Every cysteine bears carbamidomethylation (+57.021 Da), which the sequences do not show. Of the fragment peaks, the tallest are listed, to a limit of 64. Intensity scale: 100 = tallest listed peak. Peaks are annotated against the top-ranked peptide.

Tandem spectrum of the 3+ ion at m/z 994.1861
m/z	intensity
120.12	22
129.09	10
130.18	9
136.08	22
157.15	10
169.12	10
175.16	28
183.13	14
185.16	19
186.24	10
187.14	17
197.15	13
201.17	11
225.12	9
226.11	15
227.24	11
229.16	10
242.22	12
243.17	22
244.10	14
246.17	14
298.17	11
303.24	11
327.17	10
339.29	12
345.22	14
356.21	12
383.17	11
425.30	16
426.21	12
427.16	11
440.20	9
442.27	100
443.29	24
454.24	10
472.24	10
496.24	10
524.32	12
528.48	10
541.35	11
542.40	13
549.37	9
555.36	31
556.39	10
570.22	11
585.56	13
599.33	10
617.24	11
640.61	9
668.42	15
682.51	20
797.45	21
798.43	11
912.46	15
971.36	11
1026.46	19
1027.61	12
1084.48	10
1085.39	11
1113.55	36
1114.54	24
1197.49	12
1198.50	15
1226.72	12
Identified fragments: y1 = 175.16 | y2 = 246.17 | y3 = 345.22 | y4 = 442.27 | y5 = 555.36 | y6 = 668.42 | y7 = 797.45 | y8 = 912.46 | y9 = 1026.46 | y10 = 1113.55 | y11 = 1226.72 | b2 = 129.09 | b9 = 971.36 | b10 = 1084.48 | b11 = 1197.49 | b11²⁺ = 599.33 | y1-H2O = 157.15 | y2-NH3 = 229.16 | y3-H2O = 327.17 | b3-H2O = 226.11 | y4 M+1 = 443.29 | y5 M+1 = 556.39 | y7 M+1 = 798.43 | y9 M+1 = 1027.61 | y10 M+1 = 1114.54
Sequence: AGN(+0.98)EANRQELLTTLQNLSNDELLPVAR
Estimated probability: 70%
Not ruled out: AGNEAN(+0.98)RQELLTTLQNLSNDELLPVAR (10%); AGNEANR(+0.98)QELLTTLQNLSNDELLPVAR (5%); AGNEANRQ(+0.98)ELLTTLQNLSNDELLPVAR (5%)
Same sequence; the site is what is uncertain.

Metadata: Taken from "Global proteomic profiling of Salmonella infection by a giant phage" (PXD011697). Derived from Salmonella phage SPN3US. Sample details: material: cells; medium: M9CA medium with glucose. The proteins were cleaved with trypsin. MS/MS acquired on Orbitrap Fusion Lumos. MS2 resolution: low (0.5 m/z tolerance).